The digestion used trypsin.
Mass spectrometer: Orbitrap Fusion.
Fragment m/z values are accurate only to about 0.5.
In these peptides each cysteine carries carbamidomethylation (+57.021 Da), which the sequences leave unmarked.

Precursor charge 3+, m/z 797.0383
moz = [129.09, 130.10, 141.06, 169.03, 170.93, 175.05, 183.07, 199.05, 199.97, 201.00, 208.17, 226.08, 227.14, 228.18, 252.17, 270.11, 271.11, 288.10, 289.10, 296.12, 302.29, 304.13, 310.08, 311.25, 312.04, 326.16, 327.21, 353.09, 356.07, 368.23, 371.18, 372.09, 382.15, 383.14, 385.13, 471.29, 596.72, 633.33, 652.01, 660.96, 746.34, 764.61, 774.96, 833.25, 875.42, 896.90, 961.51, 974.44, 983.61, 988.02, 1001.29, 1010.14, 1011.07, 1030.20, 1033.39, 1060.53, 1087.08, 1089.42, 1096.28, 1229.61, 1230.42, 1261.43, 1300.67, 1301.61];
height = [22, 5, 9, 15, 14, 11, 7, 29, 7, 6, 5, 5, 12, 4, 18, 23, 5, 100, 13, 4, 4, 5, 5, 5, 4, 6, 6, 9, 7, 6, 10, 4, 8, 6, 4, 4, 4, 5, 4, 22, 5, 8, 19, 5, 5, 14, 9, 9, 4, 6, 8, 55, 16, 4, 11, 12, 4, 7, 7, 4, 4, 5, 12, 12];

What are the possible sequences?
1) TPATPEEDLDETTTREEADLR: 99%

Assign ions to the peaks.
288.10 -> y2 | 1010.14 -> y17++ | 199.05 -> b2 | 270.11 -> b3 | 660.96 -> y11++ | 774.96 -> y13++ | 252.17 -> b3-H2O | 896.90 -> y15++ | 1060.53 -> y18++ | 175.05 -> y1 | 371.18 -> b4 | 961.51 -> y16++ | 353.09 -> b4-H2O | 385.13 -> y3-H2O | 302.29 -> y5++ | 1087.08 -> y19-H2O++

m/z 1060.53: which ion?
m/z 1060.53 is y18++: the last 18 residues (TPEEDLDETTTREEADLR), charge 2+.